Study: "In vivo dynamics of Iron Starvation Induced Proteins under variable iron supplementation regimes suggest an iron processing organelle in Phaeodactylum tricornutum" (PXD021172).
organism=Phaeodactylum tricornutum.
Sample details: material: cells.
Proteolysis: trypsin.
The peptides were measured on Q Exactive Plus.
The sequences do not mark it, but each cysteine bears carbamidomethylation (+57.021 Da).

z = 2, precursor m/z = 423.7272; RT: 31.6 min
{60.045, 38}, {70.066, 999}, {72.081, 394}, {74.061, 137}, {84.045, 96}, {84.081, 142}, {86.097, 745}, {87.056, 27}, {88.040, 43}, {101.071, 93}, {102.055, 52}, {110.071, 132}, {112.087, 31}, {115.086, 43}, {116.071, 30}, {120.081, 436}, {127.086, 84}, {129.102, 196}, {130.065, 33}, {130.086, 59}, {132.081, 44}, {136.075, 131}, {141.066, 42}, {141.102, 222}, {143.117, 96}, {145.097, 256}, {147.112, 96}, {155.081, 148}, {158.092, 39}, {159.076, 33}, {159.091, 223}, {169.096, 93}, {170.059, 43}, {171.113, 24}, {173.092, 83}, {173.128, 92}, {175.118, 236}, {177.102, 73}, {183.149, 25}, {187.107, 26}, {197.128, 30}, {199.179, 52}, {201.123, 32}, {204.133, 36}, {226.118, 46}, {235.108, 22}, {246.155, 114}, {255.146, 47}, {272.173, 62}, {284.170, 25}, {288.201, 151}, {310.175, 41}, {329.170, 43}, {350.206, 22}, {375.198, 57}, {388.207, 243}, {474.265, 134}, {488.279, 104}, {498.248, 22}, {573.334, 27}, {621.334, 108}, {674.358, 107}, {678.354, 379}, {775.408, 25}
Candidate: APGFGELR, 0.99
Modifications: none
Bond coverage: 6 of 7
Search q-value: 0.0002
Organism: Phaeodactylum tricornutum
What each peak is:
y1 175.118
y2 288.201
y4 474.265
y5 621.334
y6 678.354
y7 775.408
y7²⁺ 388.207
b2 169.096
b3 226.118
y1-NH3 158.092
a2 141.102
internal PG-CO 127.086
internal PG 155.081
immonium P 70.066
immonium E-H2O 84.045
immonium L/I 86.097
immonium E 102.055
immonium R-NH3 112.087
immonium F 120.081